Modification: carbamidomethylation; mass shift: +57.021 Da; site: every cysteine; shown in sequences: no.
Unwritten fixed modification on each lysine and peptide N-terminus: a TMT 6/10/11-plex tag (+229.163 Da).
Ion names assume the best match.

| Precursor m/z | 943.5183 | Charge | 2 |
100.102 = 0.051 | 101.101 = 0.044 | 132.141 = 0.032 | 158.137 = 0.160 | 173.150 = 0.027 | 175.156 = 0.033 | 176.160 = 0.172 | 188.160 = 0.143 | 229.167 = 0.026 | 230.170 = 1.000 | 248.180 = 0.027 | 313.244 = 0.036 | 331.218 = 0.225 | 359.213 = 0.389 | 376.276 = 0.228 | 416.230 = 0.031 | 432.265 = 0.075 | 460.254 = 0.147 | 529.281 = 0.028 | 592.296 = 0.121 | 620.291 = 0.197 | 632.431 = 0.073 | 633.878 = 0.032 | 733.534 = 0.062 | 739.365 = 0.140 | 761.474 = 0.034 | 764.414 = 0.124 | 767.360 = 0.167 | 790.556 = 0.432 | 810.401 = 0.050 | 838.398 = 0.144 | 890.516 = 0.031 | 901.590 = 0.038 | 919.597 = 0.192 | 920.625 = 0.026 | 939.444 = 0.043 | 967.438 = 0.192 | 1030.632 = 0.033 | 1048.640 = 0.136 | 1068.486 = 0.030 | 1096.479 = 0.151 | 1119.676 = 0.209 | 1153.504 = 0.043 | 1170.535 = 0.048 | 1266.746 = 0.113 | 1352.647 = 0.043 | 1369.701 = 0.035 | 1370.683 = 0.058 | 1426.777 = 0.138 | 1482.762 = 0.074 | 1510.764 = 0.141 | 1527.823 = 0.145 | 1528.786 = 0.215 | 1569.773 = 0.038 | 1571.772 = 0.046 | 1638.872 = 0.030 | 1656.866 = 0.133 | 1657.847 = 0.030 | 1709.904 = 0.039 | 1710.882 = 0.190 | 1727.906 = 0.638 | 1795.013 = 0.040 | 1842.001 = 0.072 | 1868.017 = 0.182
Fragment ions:
* 230.170 = tag ion
* 331.218 = a1
* 359.213 = b1
* 376.276 = y1
* 432.265 = a2
* 592.296 = a3
* 620.291 = b3
* 633.878 = y7^2+
* 733.534 = y2
* 739.365 = a4
* 764.414 = y9^2+
* 767.360 = b4
* 790.556 = y3
* 810.401 = a5
* 838.398 = b5
* 901.590 = y4-H2O
* 919.597 = y4
* 939.444 = a6
* 967.438 = b6
* 1030.632 = y5-H2O
* 1048.640 = y5
* 1068.486 = a7
* 1096.479 = b7
* 1119.676 = y6
* 1153.504 = b8
* 1266.746 = y7
* 1426.777 = y8
* 1482.762 = a9
* 1510.764 = b9
* 1527.823 = y9
Proposed peptides:
* ETCFAEEGKK - 99%
PTMs: only the fixed ones
Chemical formula: C74[13C]12H139N16[15N]3O25S
Share of listed intensity explained: 63%
Bonds covered: 9 of 9
From protein: Albumin (ALB, P02768)
Organism: Homo sapiens
Neutral mass: 1885.022 Da

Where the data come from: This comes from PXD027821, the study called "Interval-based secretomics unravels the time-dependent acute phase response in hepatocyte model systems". The sample was sourced from Homo sapiens. Recorded for this sample: material: secretome (cell culture supernatant). The protein sample was treated with trypsin for digestion. Instrument | Q Exactive.